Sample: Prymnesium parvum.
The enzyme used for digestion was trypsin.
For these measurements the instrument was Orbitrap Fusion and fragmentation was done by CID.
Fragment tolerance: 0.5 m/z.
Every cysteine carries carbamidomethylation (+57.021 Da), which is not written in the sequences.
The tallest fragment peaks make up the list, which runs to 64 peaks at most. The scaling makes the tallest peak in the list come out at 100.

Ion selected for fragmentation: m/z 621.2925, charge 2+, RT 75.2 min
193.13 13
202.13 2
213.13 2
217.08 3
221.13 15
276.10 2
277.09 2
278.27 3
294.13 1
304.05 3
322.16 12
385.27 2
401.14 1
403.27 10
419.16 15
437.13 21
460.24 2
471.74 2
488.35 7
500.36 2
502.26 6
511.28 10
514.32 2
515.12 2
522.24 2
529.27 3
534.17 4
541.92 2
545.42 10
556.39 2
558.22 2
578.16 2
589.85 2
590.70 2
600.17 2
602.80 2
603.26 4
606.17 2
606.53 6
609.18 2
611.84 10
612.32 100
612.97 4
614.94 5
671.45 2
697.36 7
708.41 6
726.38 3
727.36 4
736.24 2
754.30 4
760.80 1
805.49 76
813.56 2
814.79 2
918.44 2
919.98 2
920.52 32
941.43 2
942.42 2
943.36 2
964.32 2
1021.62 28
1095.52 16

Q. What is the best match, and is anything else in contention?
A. GYTDPYGPLMK (confidence 0.99)

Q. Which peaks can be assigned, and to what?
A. p-H2O^2 (612.32) | y7 (805.49) | y8 (920.52) | y9 (1021.62) | b4 (437.13) | b10 (1095.52) | b2 (221.13) | b4-H2O (419.16) | a2 (193.13) | b3 (322.16) | y7^2 (403.27) | y9^2 (511.28) | y5 (545.42) | b6 (697.36) | y4 (488.35) | y9-H2O^2 (502.26) | y6 (708.41) | b7 (754.30) | b5 (534.17) | a7 (726.38) | y2 (278.27) | b3-H2O (304.05) | b7-H2O (736.24)

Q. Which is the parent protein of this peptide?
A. V-type proton ATPase subunit H (AB1Y20_004978, A0AB34J4X6), residues 112 to 122.